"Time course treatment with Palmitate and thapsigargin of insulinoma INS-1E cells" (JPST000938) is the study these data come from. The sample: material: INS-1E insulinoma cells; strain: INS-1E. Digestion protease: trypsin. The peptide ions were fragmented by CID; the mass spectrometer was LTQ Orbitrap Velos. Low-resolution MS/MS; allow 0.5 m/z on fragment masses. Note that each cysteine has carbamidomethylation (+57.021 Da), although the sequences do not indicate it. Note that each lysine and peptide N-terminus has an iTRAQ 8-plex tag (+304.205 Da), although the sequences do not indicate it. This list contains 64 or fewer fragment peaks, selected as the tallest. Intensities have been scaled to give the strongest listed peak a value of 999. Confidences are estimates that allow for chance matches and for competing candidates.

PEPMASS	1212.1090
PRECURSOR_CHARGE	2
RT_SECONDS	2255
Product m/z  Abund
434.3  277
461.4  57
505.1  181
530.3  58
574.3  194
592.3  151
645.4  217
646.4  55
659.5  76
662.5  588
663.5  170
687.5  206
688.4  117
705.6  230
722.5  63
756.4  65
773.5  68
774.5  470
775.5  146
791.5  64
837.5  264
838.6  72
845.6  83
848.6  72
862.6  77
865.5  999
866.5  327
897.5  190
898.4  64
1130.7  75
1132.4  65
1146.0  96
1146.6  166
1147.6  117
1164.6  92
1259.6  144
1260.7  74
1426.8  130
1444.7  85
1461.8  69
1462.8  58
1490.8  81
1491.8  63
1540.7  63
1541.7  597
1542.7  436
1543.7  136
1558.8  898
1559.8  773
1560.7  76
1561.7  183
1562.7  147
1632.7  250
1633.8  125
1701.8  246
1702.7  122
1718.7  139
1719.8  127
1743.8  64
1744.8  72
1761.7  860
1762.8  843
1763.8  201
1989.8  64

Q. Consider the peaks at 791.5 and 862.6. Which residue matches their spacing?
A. The peaks are 71.1 apart, matching alanine (A) with residue mass 71.0.

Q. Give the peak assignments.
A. 662.5 -> y3 +PKN, 791.5 -> y4 +E, 862.6 -> y5 +A, 1164.6 -> y8 +CAA, 1461.8 -> y11 +PAE, 1558.8 -> y12 +P, 1718.7 -> y13 +C, 1989.8 -> y16 +ASL, 434.3 -> b1 +E, 505.1 -> b2 +A, 592.3 -> b3 +S, 705.6 -> b4 +L, 865.5 -> b5 +C, 1130.7 -> b8 +PPA, 1259.6 -> b9 +E, 1490.8 -> b11 +CA, 1561.7 -> b12 +A, 1632.7 -> b13 +A, 1761.7 -> b14 +E, 1146.0 -> b16++ +PK, 645.4 -> y3-NH3, 773.5 -> y4-H2O, 1444.7 -> y11-NH3, 722.5 -> y11-H2O++, 1540.7 -> y12-H2O, 1541.7 -> y12-NH3, 1701.8 -> y13-NH3, 574.3 -> b3-H2O, 687.5 -> b4-H2O, 1743.8 -> b14-H2O, 837.5 -> a5, 646.4 -> y3-NH3 M+1, 663.5 -> y3 M+1, 688.4 -> b4-H2O M+1, 866.5 -> b5 M+1, 1260.7 -> b9 M+1, 1462.8 -> y11 M+1, 1491.8 -> b11 M+1, 1542.7 -> y12-NH3 M+1, 1559.8 -> y12 M+1, 1562.7 -> b12 M+1, 1633.8 -> b13 M+1, 1702.7 -> y13-NH3 M+1, 1719.8 -> y13 M+1, 1744.8 -> b14-H2O M+1, 1762.8 -> b14 M+1

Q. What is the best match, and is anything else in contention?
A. EASLCPPAECAAAEPKN - confident

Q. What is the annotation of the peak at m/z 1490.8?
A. The peak at m/z 1490.8 is assigned to b11, which represents the first 11 residues (EASLCPPAECA), charge 1+.

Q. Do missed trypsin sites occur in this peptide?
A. 1 altogether: after K16.

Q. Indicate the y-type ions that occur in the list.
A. y3, y4, y5, y8, y11, y12, y13 and y16.